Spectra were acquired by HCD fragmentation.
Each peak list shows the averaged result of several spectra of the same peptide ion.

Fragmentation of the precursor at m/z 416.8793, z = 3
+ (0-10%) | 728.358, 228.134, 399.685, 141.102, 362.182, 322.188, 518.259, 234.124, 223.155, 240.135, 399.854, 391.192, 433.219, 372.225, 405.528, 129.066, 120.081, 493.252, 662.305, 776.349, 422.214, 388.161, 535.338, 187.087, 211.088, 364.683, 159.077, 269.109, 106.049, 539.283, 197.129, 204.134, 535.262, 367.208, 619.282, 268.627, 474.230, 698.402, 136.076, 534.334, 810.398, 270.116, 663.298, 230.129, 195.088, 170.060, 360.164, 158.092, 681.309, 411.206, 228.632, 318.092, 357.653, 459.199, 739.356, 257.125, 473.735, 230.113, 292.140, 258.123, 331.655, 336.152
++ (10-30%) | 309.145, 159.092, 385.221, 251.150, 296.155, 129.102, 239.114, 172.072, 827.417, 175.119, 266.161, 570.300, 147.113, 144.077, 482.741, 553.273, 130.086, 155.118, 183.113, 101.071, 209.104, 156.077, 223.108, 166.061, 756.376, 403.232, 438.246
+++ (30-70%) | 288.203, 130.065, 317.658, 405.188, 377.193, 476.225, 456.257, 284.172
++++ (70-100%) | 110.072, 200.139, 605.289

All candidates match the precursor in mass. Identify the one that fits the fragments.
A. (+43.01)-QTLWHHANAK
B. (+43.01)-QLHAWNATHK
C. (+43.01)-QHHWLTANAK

Pick B, (+43.01)-QLHAWNATHK. Matched fragment ions of the b and y series: 4 for A, 13 for B and 4 for C.

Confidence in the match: very strong
Annotation: imm. H = 110.072; b3-NH3 = 405.188; b4-NH3 = 476.225; y4 = 456.257; y2 = 284.172; imm. W = 159.092; y3 = 385.221; y1-H2O = 129.102; b1 = 172.072; y7 = 827.417; y2-H2O = 266.161; y5 = 570.300; y1 = 147.113; a1 = 144.077; y8^2 = 482.741; y5-NH3 = 553.273; y1-NH3 = 130.086; imm. Q = 101.071; y6 = 756.376; y4-H2O = 438.246; internal LHA = 322.188; b4 = 493.252; b5-NH3 = 662.305; b6-NH3 = 776.349; b3 = 422.214; y9^2 = 539.283; y3-H2O = 367.208; b8-H2O^2 = 474.230; b5-NH3 M+1 = 663.298; prec-NH3^3 = 411.206; y4^2 = 228.632; y6-NH3 = 739.356; y8-H2O^2 = 473.735; b5-NH3^2 = 331.655